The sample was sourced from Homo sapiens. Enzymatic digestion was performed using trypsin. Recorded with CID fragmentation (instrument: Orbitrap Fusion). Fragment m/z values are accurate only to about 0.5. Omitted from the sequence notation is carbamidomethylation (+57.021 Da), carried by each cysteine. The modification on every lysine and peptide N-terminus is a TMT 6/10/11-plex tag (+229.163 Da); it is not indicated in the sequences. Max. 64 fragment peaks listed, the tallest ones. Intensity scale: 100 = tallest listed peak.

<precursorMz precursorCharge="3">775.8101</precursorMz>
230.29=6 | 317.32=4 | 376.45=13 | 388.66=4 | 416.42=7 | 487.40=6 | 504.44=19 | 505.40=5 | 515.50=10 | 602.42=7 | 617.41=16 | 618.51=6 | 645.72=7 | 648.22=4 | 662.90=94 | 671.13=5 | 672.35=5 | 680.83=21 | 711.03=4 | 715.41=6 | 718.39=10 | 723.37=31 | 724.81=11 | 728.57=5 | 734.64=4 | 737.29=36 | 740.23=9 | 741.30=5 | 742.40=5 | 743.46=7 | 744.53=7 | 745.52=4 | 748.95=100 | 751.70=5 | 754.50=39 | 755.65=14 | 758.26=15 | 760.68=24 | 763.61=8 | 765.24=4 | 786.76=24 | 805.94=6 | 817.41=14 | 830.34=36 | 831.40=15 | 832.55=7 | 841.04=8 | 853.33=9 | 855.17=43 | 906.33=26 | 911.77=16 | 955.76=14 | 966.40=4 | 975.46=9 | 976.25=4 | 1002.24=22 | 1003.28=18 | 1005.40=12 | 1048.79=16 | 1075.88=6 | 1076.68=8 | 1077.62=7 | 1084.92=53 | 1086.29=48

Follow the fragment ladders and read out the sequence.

Precursor: m/z 775.8101; charge: 3+; neutral mass: 2324.408 Da.

y series | from C-terminus | start H2O + H+ (19.018):
y1 376.45: +357.43 = K(+229.16)
y2 504.44: +127.99 = Q
y3 617.41: +112.97 = L/I
y4 754.50: +137.09 = H
Mass difference, last y ion to MH+: 1570.92 = a stretch that the mass alone does not identify

Reading from the N-terminal end, the b series starts at a proton (1.007):
b1 317.32: +316.31 = S with the terminal +229.16
b2 416.42: +99.10 = V
b3 515.50: +99.08 = V
b4 602.42: +86.92 = S
b5 715.41: +112.99 = L/I
b6 830.34: +114.93 = D

The complement of y 754.50 lies 741.58 from b 830.34: a stretch that the mass alone does not identify

These singly charged ions give only part of the sequence: SVVSLD{741.58}HLQK. Leu and Ile weigh the same, so both are written L.

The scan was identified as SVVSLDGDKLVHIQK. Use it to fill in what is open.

Gap 741.58 -> GDK[TMT6plex]LV (741.459)
Peptide mass: 2324.404 Da (calculated).

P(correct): 0.99
Annotated peaks: 317.32 -> b1 | 376.45 -> y1 | 416.42 -> b2 | 504.44 -> y2 | 505.40 -> y2 13C | 515.50 -> b3 | 602.42 -> b4 | 617.41 -> y3 | 618.51 -> y3 13C | 662.90 -> y7²⁺ | 680.83 -> b9²⁺ | 715.41 -> b5 | 737.29 -> b10²⁺ | 748.95 -> y9²⁺ | 754.50 -> y4 | 755.65 -> y4 13C | 786.76 -> b11²⁺ | 805.94 -> y10²⁺ | 830.34 -> b6 | 831.40 -> b6 13C | 853.33 -> y5 or y11-H2O²⁺ | 855.17 -> b12²⁺ | 906.33 -> y12²⁺ | 911.77 -> b13²⁺ | 955.76 -> y13²⁺ | 975.46 -> b14²⁺ | 1005.40 -> y14²⁺